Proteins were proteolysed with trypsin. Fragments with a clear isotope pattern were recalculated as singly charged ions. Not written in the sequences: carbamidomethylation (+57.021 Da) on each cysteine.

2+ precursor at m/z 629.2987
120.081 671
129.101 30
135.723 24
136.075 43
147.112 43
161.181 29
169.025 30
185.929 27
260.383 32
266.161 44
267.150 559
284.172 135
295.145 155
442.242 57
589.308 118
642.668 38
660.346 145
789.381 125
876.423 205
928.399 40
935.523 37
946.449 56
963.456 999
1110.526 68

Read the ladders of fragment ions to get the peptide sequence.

Precursor at m/z 629.2987 and 2+, hence neutral mass 1256.583 Da.

Here is the y series, read from the C-terminus and starting from water plus a proton (19.018):
y1 147.112: +128.094 = K
y2 284.172: +137.060 = H
y4 442.242: +158.070 = a gap consistent with A + S, or G + T
y5 589.308: +147.066 = F
y6 660.346: +71.038 = A
y7 789.381: +129.035 = E
y8 876.423: +87.042 = S
y9 963.456: +87.033 = S
y10 1110.526: +147.070 = F
MH+ exceeds the last y ion by 147.06, corresponding to F

Together the steps give FFSSEAF[158.070 Da]HK, with each open stretch written as its mass.

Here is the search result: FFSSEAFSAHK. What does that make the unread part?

Gap 158.070 -> SA (158.069)
Calculated mass 1256.583 Da; observed 1256.583 Da.

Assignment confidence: 99%
Peak labels: 120.081 = immonium F, 129.101 = y1-H2O, 147.112 = y1, 266.161 = y2-H2O, 267.150 = a2, 284.172 = y2, 295.145 = b2, 442.242 = y4, 589.308 = y5, 660.346 = y6, 789.381 = y7, 876.423 = y8, 963.456 = y9, 1110.526 = y10